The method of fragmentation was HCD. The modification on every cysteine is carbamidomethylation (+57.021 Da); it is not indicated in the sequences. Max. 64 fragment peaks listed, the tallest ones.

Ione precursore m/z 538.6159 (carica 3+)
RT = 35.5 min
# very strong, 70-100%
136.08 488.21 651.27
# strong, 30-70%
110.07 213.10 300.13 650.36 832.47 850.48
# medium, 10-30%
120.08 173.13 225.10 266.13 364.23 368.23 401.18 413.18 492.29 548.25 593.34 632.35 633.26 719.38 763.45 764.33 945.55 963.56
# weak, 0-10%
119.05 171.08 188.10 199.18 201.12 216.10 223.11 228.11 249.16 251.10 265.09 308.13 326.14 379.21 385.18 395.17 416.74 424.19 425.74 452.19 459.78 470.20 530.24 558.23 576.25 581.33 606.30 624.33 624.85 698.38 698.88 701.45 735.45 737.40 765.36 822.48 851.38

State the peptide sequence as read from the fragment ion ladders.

Precursor m/z 538.6159, charge 3+, neutral mass 1612.826 Da.

From the C-terminus, the y series, with water plus one proton (19.018) as its origin:
y2 213.10: +194.08 = perhaps G + H (order unknown)
y3 300.13: +87.03 = S
y4 401.18: +101.05 = T
y5 488.21: +87.03 = S
y6 651.27: +163.06 = Y
Step from the final y ion to the whole peptide (MH+): 962.56 = an open gap

b ions read from the N-terminal end; the starting point is a proton (1.007):
b ion 364.23: +363.22 = an open gap
b ion 492.29: +128.06 = Q
b ion 593.34: +101.05 = T
b ion 650.36: +57.02 = G
b ion 763.45: +113.09 = L/I
b ion 850.48: +87.03 = S
b ion 963.56: +113.08 = L/I

These steps get as far as <gap 363.22>QTGLSLYSTS<gap 194.08>, leaving the gaps open. L = Leu or Ile.

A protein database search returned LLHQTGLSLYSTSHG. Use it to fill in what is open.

The gap of 363.22 is LLH, calculated 363.227.
The gap of 194.08 is HG, calculated 194.080.
Its calculated mass is 1612.821 Da, and the precursor gives 1612.826.

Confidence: very high, 99%
Peak assignments:
mz,ion
213.10,y(2)
300.13,y(3)
401.18,y(4)
488.21,y(5)
651.27,y(6)
326.14,y(6)++
364.23,b(3)
492.29,b(4)
593.34,b(5)
650.36,b(6)
763.45,b(7)
850.48,b(8)
425.74,b(8)++
963.56,b(9)
470.20,y(5)-H2O
633.26,y(6)-H2O
632.35,b(6)-H2O
832.47,b(8)-H2O
416.74,b(8)-H2O++
945.55,b(9)-H2O
199.18,a(2)
735.45,a(7)
822.48,a(8)
173.13,internal-LS-CO
201.12,internal-LS
223.11,internal-YS-CO
225.10,internal-SH
251.10,internal-YS
266.13,internal-HQ
379.21,internal-LHQ
413.18,internal-STSH
424.19,internal-HQTG
110.07,immonium H
136.08,immonium Y